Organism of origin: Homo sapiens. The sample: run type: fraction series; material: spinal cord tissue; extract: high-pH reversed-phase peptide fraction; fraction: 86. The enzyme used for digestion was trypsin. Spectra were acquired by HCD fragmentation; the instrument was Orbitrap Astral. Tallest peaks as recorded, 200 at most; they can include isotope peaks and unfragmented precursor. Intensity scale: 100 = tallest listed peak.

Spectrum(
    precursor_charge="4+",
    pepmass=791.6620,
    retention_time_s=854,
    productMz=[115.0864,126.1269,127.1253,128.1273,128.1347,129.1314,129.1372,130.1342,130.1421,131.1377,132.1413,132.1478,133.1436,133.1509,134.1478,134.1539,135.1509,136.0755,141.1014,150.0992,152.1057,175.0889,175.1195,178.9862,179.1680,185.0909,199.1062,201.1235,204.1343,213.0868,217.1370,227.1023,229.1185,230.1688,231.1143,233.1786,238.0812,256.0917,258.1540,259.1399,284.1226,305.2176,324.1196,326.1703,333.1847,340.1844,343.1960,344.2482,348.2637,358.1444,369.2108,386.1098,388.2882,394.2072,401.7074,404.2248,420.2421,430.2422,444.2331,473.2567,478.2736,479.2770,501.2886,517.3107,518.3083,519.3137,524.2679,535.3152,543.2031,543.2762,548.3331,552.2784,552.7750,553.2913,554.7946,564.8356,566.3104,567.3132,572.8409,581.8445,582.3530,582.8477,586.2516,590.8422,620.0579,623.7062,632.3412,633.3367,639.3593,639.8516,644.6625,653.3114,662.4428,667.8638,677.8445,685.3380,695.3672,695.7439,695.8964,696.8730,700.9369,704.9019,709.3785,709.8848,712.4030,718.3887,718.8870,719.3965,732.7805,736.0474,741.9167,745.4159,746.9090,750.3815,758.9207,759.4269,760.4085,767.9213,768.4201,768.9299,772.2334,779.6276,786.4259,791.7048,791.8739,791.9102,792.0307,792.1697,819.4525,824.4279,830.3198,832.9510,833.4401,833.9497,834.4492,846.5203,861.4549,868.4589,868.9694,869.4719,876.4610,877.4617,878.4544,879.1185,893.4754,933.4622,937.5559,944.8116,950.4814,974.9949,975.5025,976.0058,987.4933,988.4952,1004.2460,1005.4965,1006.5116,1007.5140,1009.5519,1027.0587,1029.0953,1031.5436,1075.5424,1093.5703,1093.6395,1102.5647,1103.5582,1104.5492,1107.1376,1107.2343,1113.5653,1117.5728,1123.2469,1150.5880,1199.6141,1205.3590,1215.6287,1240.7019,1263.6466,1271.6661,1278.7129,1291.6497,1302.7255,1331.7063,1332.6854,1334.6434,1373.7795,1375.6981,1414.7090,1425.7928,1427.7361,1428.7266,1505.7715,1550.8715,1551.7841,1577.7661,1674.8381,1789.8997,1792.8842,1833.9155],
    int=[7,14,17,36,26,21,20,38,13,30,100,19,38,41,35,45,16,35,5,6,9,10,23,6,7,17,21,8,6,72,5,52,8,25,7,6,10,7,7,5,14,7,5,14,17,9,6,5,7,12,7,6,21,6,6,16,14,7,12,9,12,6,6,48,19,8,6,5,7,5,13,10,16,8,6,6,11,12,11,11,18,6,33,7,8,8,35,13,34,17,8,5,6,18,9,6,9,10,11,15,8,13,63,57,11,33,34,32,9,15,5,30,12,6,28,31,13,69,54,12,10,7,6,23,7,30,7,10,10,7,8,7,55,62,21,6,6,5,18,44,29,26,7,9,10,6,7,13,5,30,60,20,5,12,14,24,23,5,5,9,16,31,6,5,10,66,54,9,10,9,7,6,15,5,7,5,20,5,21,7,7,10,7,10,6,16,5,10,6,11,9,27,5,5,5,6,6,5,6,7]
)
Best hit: (+304.21)-DFYK(+304.21)N(+0.98)GTVMAPDLPEMLDLAGTR [near certain, 99%]
PTMs: a TMTpro tag on the N-terminus, a TMTpro tag on K4 and deamidation on N5
Formula: C128[13C]14H225N29[15N]4O43S2
Matched intensity: 60%
Bond coverage: 19 of 22
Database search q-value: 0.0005
Protein match: Microtubule-associated protein 2 (MAP2, P11137)
Residues: 794-816
Measured neutral mass: 3162.619 Da
Order not shown by the fragments: Y3-K4, P11-D12, G21-T22
Labelled peaks:
* 175.1195 = y1
* 333.1847 = y3
* 404.2248 = y4
* 517.3107 = y5
* 632.3412 = y6
* 745.4159 = y7
* 876.4610 = y8
* 1005.4965 = y9
* 1102.5647 = y10
* 1215.6287 = y11
* 1427.7361 = y13
* 420.2421 = b1
* 567.3132 = b2
* 581.8445 = b4^2
* 639.3593 = b5^2
* 667.8638 = b6^2
* 718.3887 = b7^2
* 767.9213 = b8^2
* 833.4401 = b9^2
* 868.9694 = b10^2
* 974.9949 = b12^2
* 1031.5436 = b13^2
* 258.1540 = y2-18
* 259.1399 = y2-17
* 987.4933 = y9-18
* 988.4952 = y9-17
* 543.2762 = y10-17^2
* 572.8409 = b4-18^2
* 709.3785 = b7-18^2
* 758.9207 = b8-18^2
* 824.4279 = b9-18^2
* 185.0909 = int(PD-28)
* 199.1062 = int(PE-28)
* 201.1235 = int(TV)
* 213.0868 = int(PD)
* 227.1023 = int(PE)
* 229.1185 = int(DL)
* 231.1143 = int(VM)
* 284.1226 = int(APD)
* 326.1703 = int(PDL)
* 340.1844 = int(LPE)
* 343.1960 = int(LAGT)
* 358.1444 = int(PEM)
* 548.3331 = int(K(+304.21)N(+0.98))
* 586.2516 = int(PEMLD)
* 768.4201 = int(YK(+304.21)N(+0.98)G)
* 136.0755 = immonium Y
* 126.1269 = tag reporter
* 127.1253 = tag reporter
* 128.1273 = tag reporter
* 128.1347 = tag reporter
* 129.1314 = tag reporter
* 129.1372 = tag reporter
* 130.1342 = tag reporter
* 130.1421 = tag reporter
* 131.1377 = tag reporter
* 132.1413 = tag reporter
* 132.1478 = tag reporter
* 133.1436 = tag reporter
* 133.1509 = tag reporter
* 134.1478 = tag reporter
* 134.1539 = tag reporter
* 135.1509 = tag reporter
* 709.8848 = b7-18^2 isotope
* 718.8870 = b7^2 isotope
* 759.4269 = b8-18^2 isotope
* 877.4617 = y8 isotope
* 975.5025 = b12^2 isotope
* 976.0058 = b12^2 2nd isotope
* 1103.5582 = y10 isotope